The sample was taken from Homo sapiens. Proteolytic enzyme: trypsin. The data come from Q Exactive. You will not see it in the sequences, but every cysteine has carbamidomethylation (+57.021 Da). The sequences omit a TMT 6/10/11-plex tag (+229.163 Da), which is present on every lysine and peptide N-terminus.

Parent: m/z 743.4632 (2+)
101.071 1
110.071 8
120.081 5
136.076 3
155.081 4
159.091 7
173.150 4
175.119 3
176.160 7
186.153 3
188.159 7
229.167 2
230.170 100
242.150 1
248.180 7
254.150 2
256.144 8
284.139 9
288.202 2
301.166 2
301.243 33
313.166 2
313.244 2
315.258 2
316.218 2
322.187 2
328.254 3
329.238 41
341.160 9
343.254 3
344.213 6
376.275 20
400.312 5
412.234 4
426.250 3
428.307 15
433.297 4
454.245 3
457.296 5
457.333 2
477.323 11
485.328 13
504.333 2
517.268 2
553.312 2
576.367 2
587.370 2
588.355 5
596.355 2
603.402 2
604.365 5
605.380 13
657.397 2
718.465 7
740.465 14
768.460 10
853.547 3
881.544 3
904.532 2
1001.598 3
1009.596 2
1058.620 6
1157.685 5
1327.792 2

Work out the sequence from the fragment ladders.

Charge 2+ and m/z 743.4632 put the neutral mass of the precursor at 1484.912 Da.

y series, reading in from the C-terminus, initial value water plus a proton (19.018):
y1 376.275: +357.257 = K(+229.16)
y2 477.323: +101.048 = T
y3 605.380: +128.057 = Q
y4 718.465: +113.085 = L/I
y6 1001.598: +283.133 = maybe P + W; order not shown
y7 1058.620: +57.022 = G
y8 1157.685: +99.065 = V
Step from the last y ion to MH+: 328.23 = V with the terminal +229.16

b fragments, read from the N-terminus, starting with one proton (1.007):
b1 329.238: +328.231 = V with the terminal +229.16
b2 428.307: +99.069 = V
b3 485.328: +57.021 = G
b5 768.460: +283.132 = maybe P + W; order not shown
b6 881.544: +113.084 = L/I
b7 1009.596: +128.052 = Q
The last b ion falls 458.31 short of MH+ minus water, which corresponds to maybe K(+229.16) + T; order not shown

That gives VVG<283.132>LQTK; these steps do not settle the rest. L stands for leucine or isoleucine, which have the same mass.

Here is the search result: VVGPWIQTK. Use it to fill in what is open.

Gap 283.132 -> PW (283.132)
Peptide mass: 1484.912 Da (calculated).

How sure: confident
What each peak is:
- 230.170: whole tag
- 329.238: b1
- 301.243: a1
- 376.275: y1
- 428.307: b2
- 740.465: a5
- 605.380: y3
- 485.328: b3
- 477.323: y2
- 768.460: b5
- 284.139: PW internal
- 341.160: GPW internal
- 256.144: PW-CO internal
- 159.091: imm(W)
- 718.465: y4
- 1058.620: y7
- 400.312: a2
- 588.355: y3-NH3
- 1157.685: y8
- 155.081: GP internal
- 881.544: b6
- 1001.598: y6
- 853.547: a6
- 454.245: GPWI internal
- 587.370: y3-H2O
- 457.333: a3
- 1009.596: b7
- 254.150: VGP internal
- 101.071: imm(Q)
- 242.150: IQ internal